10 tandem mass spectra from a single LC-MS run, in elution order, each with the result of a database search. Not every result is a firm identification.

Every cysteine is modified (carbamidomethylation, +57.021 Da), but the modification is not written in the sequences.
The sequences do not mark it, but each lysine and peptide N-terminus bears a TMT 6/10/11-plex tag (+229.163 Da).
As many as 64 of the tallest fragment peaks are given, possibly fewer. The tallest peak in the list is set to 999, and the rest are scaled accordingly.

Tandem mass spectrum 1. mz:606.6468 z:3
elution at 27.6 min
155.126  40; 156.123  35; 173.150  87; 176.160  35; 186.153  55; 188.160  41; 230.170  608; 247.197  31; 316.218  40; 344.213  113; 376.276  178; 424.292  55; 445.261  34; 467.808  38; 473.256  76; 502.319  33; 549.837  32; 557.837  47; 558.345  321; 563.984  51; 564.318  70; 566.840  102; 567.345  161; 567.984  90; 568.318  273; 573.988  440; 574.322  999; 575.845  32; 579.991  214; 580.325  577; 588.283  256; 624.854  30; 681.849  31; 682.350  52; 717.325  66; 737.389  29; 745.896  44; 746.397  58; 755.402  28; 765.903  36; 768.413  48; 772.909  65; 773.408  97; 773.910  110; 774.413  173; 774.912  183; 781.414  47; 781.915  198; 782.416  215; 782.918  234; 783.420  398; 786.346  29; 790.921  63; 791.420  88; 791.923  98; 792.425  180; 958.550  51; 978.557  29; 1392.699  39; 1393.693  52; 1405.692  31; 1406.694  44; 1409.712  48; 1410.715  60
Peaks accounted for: 376.276 [y1 +K]; 424.292 [y3++ +NK]; 467.808 [y4++ +S]; 344.213 [b1 +N]; 473.256 [b2 +E]; 588.283 [b3 +D]; 717.325 [b4 +E]; 502.319 [y5-H3PO4++]; 566.840 [y6-H3PO4++]; 786.346 [b5-H3PO4]; 316.218 [a1]; 445.261 [a2]; 573.988 [p-H3PO4+++]; 230.170 [whole tag]
Interpretation: NEDES[Phospho]SNKK
Conf.: 0.90
Could also be: NEDESS[Phospho]NKK (prob. 0.05)
The fragments leave the site open.
Protein match: Translation initiation factor SUI1, putative (PF3D7_0813600, Q8IAX2) | Residues: 81-89 | Stretches of unproven order: N7-K8

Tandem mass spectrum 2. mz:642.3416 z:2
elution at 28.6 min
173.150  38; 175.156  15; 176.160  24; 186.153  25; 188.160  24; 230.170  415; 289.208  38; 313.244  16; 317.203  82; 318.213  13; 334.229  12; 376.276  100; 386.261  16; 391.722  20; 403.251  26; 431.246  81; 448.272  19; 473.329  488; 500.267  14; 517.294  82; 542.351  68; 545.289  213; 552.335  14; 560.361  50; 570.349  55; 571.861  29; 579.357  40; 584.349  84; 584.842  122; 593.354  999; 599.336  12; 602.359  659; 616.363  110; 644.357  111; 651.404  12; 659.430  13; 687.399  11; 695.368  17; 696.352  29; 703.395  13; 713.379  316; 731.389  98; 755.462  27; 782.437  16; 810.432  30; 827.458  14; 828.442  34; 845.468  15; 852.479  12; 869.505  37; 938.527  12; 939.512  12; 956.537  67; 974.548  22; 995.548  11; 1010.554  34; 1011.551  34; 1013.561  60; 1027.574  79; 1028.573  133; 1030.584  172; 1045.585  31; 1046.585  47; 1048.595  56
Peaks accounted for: 376.276 [y1 +K]; 473.329 [y2 +P]; 317.203 [b1 +S]; 431.246 [b2 +N]; 545.289 [b3 +N]; 644.357 [b4 +V]; 542.351 [y3-H3PO4]; 755.462 [y5-H3PO4]; 869.505 [y6-H3PO4]; 713.379 [b5-H3PO4]; 810.432 [b6-H3PO4]; 289.208 [a1]; 403.251 [a2]; 517.294 [a3]; 616.363 [a4]; 593.354 [p-H3PO4++]; 230.170 [whole tag]
Interpretation: SNNVS[Phospho]PK
Conf.: 0.99
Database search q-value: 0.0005 | Protein match: Replication factor C subunit 1 (PF3D7_0219600, O96271) | Residues: 149-155 | Stretches of unproven order: none

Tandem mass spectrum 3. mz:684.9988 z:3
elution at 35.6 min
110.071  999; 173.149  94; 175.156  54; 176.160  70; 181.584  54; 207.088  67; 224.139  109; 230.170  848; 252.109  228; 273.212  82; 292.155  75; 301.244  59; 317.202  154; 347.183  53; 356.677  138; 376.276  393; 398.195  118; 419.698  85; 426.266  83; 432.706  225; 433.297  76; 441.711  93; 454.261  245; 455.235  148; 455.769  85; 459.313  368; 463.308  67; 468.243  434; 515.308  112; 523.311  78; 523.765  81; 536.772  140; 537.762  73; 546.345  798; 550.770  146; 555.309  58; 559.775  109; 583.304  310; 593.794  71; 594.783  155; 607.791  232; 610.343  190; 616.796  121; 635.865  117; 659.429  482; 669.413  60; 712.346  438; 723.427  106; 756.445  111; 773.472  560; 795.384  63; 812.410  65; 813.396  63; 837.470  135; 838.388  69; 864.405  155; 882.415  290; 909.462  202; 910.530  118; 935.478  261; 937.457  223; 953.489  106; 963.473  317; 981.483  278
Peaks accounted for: 376.276 [y1 +K]; 523.311 [y2 +M[Oxidation]]; 610.343 [y3 +S]; 723.427 [y4 +L]; 837.470 [y5 +N]; 317.202 [b1 +S]; 454.261 [b2 +H]; 583.304 [b3 +E]; 292.155 [b3++]; 712.346 [b4 +E]; 356.677 [b4++]; 813.396 [b5 +T]; 459.313 [y2-CH4SO]; 546.345 [y3-CH4SO]; 659.429 [y4-CH4SO]; 773.472 [y5-CH4SO]; 910.530 [y6-CH4SO]; 795.384 [b5-H2O]; 398.195 [b5-H2O++]; 882.415 [b6-H3PO4]; 441.711 [b6-H3PO4++]; 981.483 [b7-H3PO4]; 559.775 [b8-H3PO4++]; 616.796 [b9-H3PO4++]; 426.266 [a2]; 555.309 [a3]; 110.071 [imm H]; 230.170 [whole tag]
Interpretation: SHEETS[Phospho]VHNLSM[Oxidation]K
Conf.: 0.80
Could also be: SHEET[Phospho]SVHNLSM[Oxidation]K (prob. 0.20)
The fragments leave the site open.
Protein match: Uncharacterized protein (PF3D7_1014900, Q8IJP6) | Residues: 132-144

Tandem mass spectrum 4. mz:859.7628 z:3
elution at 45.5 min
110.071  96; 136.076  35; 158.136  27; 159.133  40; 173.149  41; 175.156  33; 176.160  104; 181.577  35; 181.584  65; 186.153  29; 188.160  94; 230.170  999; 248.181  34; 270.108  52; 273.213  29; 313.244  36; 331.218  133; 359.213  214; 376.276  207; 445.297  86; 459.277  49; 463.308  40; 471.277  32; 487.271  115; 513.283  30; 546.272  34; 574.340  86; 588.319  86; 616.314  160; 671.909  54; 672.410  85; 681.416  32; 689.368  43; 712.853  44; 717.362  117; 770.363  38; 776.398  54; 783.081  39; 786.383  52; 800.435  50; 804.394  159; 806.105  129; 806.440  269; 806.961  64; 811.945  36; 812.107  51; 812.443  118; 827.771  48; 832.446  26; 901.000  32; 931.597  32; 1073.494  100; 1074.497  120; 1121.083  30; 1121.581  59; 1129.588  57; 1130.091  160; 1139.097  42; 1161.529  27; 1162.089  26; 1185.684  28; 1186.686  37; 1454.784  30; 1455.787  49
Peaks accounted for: 376.276 [y1 +K]; 359.213 [b1 +E]; 487.271 [b2 +Q]; 616.314 [b3 +E]; 717.362 [b4 +T]; 804.394 [b5 +S]; 1073.494 [b8 +PGD]; 445.297 [y2-H3PO4]; 574.340 [y3-H3PO4]; 931.597 [y4-H3PO4]; 786.383 [b5-H2O]; 331.218 [a1]; 459.277 [a2]; 588.319 [a3]; 689.368 [a4]; 776.398 [a5]; 270.108 [internal-PGD]; 230.170 [whole tag]; 1074.497 [b8 M+1]
Interpretation: EQETSPGDSM[Oxidation]LQKES[Phospho]K
Conf.: 0.90
Could also be: EQETSPGDS[Phospho]M[Oxidation]LQKESK (prob. 0.10)
The fragments leave the site open.
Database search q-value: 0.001 | Protein match: Ubiquitin carboxyl-terminal hydrolase (PF3D7_0413900, Q8I1U8) | Residues: 657-672 | Stretches of unproven order: P6-D8, S9-S15

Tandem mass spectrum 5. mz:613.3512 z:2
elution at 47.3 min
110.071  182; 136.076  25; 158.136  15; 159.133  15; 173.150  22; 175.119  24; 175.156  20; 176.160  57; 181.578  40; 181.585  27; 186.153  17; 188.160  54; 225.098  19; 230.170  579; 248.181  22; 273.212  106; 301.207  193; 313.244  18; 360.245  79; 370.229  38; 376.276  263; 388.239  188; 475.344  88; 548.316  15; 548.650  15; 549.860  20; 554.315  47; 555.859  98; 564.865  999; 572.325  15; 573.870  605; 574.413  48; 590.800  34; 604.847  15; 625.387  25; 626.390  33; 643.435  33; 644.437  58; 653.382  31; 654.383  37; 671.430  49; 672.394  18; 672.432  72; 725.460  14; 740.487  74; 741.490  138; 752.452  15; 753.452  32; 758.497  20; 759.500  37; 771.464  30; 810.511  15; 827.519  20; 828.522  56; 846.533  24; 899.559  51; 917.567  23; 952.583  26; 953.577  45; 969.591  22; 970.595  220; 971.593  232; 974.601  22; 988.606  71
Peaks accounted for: 376.276 [y1 +K]; 475.344 [y2 +V]; 574.413 [y3 +V]; 301.207 [b1 +A]; 388.239 [b2 +S]; 643.435 [y4-H3PO4]; 740.487 [y5-H3PO4]; 827.519 [y6-H3PO4]; 370.229 [b2-H2O]; 554.315 [b4-H3PO4]; 653.382 [b5-H3PO4]; 752.452 [b6-H3PO4]; 273.212 [a1]; 360.245 [a2]; 230.170 [whole tag]
Interpretation: ASPS[Phospho]VVK
Conf.: 0.95
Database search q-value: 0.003 | Protein match: Rhoptry-associated protein 1 (PF3D7_1410400, Q8ILZ1) | Residues: 124-130 | Stretches of unproven order: P3-S4

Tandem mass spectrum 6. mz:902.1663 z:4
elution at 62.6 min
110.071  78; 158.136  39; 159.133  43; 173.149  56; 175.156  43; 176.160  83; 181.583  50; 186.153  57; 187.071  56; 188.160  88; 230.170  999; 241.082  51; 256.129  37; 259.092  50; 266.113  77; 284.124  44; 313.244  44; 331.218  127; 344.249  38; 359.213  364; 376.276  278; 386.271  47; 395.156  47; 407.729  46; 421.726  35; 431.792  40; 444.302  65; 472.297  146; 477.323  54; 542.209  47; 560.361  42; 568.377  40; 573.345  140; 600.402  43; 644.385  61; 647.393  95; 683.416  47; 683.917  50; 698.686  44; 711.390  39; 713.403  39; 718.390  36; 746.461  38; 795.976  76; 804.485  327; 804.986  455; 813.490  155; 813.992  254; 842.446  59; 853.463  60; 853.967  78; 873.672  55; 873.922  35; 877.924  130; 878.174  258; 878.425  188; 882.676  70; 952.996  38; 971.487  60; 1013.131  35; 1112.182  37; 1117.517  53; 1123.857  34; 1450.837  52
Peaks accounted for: 376.276 [y1 +K]; 431.792 [y3++ +EK]; 718.390 [y8++]; 359.213 [b1 +E]; 472.297 [b2 +I]; 573.345 [b3 +T]; 644.385 [b4 +A]; 713.403 [b5-H3PO4]; 842.446 [b6-H3PO4]; 971.487 [b7-H3PO4]; 331.218 [a1]; 444.302 [a2]; 230.170 [whole tag]
Interpretation: EITAS[Phospho]EEEEGEGEGEREGEEEEEKK
Conf.: 0.90
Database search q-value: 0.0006 | Protein match: Heat shock protein 90 (PF3D7_0708400, Q8IC05) | Residues: 216-240 | Stretches of unproven order: S5-E17, G18-E22, E23-K24

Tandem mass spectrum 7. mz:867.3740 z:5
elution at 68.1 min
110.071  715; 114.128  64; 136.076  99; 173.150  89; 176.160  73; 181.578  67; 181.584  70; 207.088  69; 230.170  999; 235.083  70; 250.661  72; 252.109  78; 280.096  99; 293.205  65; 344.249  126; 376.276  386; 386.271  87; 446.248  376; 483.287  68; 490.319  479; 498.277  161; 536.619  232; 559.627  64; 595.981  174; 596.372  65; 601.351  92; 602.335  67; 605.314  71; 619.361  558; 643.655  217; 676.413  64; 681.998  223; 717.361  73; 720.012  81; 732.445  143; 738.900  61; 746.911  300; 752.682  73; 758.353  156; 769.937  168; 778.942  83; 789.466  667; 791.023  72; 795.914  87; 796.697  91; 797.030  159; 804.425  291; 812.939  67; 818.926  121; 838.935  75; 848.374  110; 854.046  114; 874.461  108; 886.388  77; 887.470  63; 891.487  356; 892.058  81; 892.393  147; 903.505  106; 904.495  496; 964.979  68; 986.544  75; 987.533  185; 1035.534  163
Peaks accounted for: 376.276 [y1 +K]; 490.319 [y2 +N]; 619.361 [y3 +E]; 732.445 [y4 +I]; 789.466 [y5 +G]; 903.505 [y6 +N]; 386.271 [b1 +R]; 250.661 [b2++ +N]; 891.487 [b5 +IYD]; 446.248 [b5++]; 746.911 [b8++ +EKD]; 498.277 [b8+++]; 804.425 [b9++ +D]; 536.619 [b9+++]; 601.351 [y3-H2O]; 602.335 [y3-NH3]; 986.544 [y7-CH4SO]; 483.287 [b2-NH3]; 596.372 [b3-NH3]; 874.461 [b5-NH3]; 795.914 [b9-NH3++]; 838.935 [b10-H3PO4++]; 964.979 [b12-H3PO4++]; 252.109 [internal-NH]; 717.361 [internal-DEKD]; 110.071 [imm H]; 136.076 [imm Y]; 230.170 [whole tag]
Interpretation: RNIYDEKDDS[Phospho]HDDNDDGDNMENHM[Oxidation]NGIENK
Conf.: 0.50
Could also be: RNIYDEKDDS[Phospho]HDDNDDGDNM[Oxidation]ENHMNGIENK (prob. 0.40)
The fragments leave the site open.
Protein match: U5 small nuclear ribonucleoprotein component, putative (PF3D7_1003800, Q8IJZ9) | Residues: 916-945

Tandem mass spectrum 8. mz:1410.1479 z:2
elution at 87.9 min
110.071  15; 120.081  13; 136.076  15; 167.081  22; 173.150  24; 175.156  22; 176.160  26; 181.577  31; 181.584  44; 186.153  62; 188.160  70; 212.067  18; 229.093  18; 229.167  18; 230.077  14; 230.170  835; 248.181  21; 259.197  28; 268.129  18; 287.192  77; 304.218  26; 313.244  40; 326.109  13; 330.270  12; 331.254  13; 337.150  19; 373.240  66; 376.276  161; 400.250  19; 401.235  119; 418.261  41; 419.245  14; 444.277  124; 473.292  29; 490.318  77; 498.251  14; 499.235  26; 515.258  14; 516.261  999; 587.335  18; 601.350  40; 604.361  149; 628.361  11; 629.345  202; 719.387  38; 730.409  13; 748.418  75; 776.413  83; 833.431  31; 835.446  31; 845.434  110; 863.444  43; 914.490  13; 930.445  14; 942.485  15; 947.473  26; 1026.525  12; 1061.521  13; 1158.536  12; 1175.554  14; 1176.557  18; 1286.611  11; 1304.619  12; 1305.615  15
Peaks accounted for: 376.276 [y1 +K]; 490.318 [y2 +N]; 604.361 [y3 +N]; 719.387 [y4 +D]; 833.431 [y5 +N]; 947.473 [y6 +N]; 1061.521 [y7 +N]; 1175.554 [y8 +N]; 287.192 [b1 +G]; 401.235 [b2 +N]; 516.261 [b3 +D]; 629.345 [b4 +L]; 776.413 [b5 +F]; 863.444 [b6 +S]; 473.292 [y2-NH3]; 587.335 [y3-NH3]; 930.445 [y6-NH3]; 1158.536 [y8-NH3]; 498.251 [b3-H2O]; 499.235 [b3-NH3]; 845.434 [b6-H2O]; 942.485 [b7-H2O]; 259.197 [a1]; 373.240 [a2]; 601.350 [a4]; 748.418 [a5]; 835.446 [a6]; 229.093 [internal-NN]; 230.077 [internal-ND]; 120.081 [imm F]; 230.170 [whole tag]; 1176.557 [y8 M+1]
Interpretation: GNDLFSPTSSS[Phospho]IENNNNDNNK
Conf.: 0.25
Could also be: GNDLFSPTSS[Phospho]SIENNNNDNNK (prob. 0.25); GNDLFSPTS[Phospho]SSIENNNNDNNK (prob. 0.25); GNDLFSPT[Phospho]SSSIENNNNDNNK (prob. 0.15)
The fragments leave the site open.
Protein match: RNA helicase (PF3D7_1459000, Q8IKP1) | Residues: 293-313

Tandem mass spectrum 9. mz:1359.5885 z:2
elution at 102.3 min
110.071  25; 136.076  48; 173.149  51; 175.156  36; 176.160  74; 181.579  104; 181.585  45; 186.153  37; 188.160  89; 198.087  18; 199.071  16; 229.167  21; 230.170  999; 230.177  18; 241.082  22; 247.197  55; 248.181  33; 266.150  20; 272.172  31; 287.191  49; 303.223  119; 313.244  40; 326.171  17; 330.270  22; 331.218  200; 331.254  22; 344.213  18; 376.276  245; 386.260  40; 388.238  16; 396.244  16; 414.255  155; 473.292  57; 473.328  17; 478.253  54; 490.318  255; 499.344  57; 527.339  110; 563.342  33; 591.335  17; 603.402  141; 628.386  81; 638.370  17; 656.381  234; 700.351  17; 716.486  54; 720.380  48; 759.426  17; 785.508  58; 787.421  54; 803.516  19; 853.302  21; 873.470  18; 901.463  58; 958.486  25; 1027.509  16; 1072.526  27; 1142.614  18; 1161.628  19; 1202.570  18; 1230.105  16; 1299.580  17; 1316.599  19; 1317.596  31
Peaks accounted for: 376.276 [y1 +K]; 490.318 [y2 +N]; 603.402 [y3 +I]; 716.486 [y4 +I]; 331.218 [b1 +T]; 478.253 [b2 +M[Oxidation]]; 591.335 [b3 +L]; 720.380 [b4 +E]; 473.292 [y2-NH3]; 785.508 [y5-H3PO4]; 414.255 [b2-CH4SO]; 527.339 [b3-CH4SO]; 656.381 [b4-CH4SO]; 787.421 [b5-CH4SO]; 901.463 [b6-CH4SO]; 958.486 [b7-CH4SO]; 1072.526 [b8-CH4SO]; 1316.599 [b10-CH4SO]; 303.223 [a1]; 563.342 [a3]; 230.170 [whole tag]
Interpretation: TM[Oxidation]LEMNGNEDS[Phospho]CQS[Phospho]IINK
Conf.: 0.99
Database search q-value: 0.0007 | Protein match: At4g15545-like C-terminal domain-containing protein (PF3D7_0914400, Q8I308) | Residues: 138-155 | Stretches of unproven order: M5-S14

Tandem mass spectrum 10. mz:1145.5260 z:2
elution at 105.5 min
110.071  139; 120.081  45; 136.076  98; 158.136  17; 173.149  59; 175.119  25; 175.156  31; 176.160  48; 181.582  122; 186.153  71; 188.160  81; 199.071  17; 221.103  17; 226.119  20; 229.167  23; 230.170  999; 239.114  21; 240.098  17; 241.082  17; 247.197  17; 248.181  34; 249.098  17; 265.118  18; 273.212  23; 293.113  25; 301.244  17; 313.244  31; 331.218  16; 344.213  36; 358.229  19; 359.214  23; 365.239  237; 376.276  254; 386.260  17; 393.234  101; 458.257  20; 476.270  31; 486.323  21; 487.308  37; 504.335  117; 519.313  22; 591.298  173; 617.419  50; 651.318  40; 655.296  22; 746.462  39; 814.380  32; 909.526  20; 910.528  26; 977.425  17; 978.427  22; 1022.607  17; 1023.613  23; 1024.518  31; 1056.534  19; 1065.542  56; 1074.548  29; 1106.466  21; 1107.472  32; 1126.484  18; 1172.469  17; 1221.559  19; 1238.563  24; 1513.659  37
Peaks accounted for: 376.276 [y1 +K]; 504.335 [y2 +Q]; 617.419 [y3 +I]; 746.462 [y4 +E]; 909.526 [y5 +Y]; 1022.607 [y6 +L]; 393.234 [b1 +Y]; 655.296 [b3 +M[Oxidation]D]; 486.323 [y2-H2O]; 487.308 [y2-NH3]; 476.270 [b2-CH4SO]; 591.298 [b3-CH4SO]; 365.239 [a1]; 136.076 [imm Y]; 230.170 [whole tag]
Interpretation: YM[Oxidation]DMS[Phospho]GEELYEIQK
Conf.: 0.95
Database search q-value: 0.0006 | Protein match: DNA2/NAM7 helicase, putative (PF3D7_1010200, Q8IJU3) | Residues: 1618-1631 | Stretches of unproven order: M2-D3, M4-E8

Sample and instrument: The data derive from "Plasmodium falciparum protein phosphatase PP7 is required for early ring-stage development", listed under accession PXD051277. Species sampled: Plasmodium falciparum 3D7. Saponin-lysed schizont pellets, urea lysis, LysC/trypsin digestion, TMT10plex labelling and pooling, SMOAC (TiO2 then Fe-NTA) phosphopeptide enrichment, basic reversed-phase fractionation; Orbitrap Eclipse with HCD MS2 or SPS-MS3 acquisition. Proteins were digested with trypsin. The measurements used Orbitrap Eclipse as the mass spectrometer and HCD for fragmentation.